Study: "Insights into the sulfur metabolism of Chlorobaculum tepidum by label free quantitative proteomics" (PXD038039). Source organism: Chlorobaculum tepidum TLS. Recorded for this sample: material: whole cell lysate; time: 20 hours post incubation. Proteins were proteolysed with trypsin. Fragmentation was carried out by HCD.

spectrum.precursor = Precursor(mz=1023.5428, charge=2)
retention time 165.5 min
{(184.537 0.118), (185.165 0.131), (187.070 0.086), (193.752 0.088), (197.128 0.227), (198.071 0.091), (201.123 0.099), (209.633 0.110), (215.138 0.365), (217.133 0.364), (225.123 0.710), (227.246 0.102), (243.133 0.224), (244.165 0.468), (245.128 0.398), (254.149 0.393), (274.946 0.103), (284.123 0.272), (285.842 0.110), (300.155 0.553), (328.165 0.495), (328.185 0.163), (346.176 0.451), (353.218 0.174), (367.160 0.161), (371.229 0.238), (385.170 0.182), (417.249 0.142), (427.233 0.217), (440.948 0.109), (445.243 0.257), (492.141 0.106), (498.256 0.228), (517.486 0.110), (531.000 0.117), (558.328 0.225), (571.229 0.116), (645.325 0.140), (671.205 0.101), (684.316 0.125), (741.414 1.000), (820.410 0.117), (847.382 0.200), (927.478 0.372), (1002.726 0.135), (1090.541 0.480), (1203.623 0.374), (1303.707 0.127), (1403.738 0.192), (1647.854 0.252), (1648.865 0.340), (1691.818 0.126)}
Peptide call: ELGVPFTVLYGEPGETLPK
How sure: almost certain, 99%
Chemical formula: C96H148N20O29
Matched intensity: 62%
From protein: Deoxyribodipyrimidine photo-lyase (phr, Q8KF21)
Residues: 89-107
Species: Chlorobaculum tepidum
Measured neutral mass: 2045.071 Da
Matched peaks:
y2+ 244.17
y7+ 741.41
y9+ 927.48
y10+ 1090.54
y11+ 1203.62
y13+ 1403.74
y15+ 1647.85
b2+ 243.13
b3+ 300.16
b2-H2O+ 225.12
a2+ 215.14
internal-GVP 254.15
internal-GEP 284.12
internal-PFT-H2O 328.17
internal-PFT 346.18
internal-PGET 385.17
internal-VPFT 445.24
internal-PGETL 498.26
internal-PFTVL 558.33
y15+ M+1 1648.87